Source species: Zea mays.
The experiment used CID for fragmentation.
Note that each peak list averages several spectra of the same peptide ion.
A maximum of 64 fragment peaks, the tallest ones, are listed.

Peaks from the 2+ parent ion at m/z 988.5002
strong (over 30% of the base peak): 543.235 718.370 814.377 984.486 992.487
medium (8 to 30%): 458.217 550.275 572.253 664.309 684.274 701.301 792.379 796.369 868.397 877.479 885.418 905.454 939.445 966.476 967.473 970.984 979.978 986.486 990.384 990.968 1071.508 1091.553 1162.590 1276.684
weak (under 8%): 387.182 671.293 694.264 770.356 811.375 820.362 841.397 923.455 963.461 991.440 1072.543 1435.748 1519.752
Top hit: LTDGANELAVSIQNSTQSK 99%
Formula: C81H138N24O33; Bond coverage: 11 of 18
Ions assigned:
387.18 b4
458.22 b5
550.28 y5
572.25 b6
664.31 y6
684.27 b7-NH3
701.30 b7
792.38 y7
796.37 b8-H2O
814.38 b8
868.40 b9-NH3
885.42 b9
905.45 y8
966.48 b10-H2O
967.47 b10-H2O+i
979.98 precursor-NH3^2
984.49 b10
992.49 y9
1071.51 b11
1091.55 y10
1162.59 y11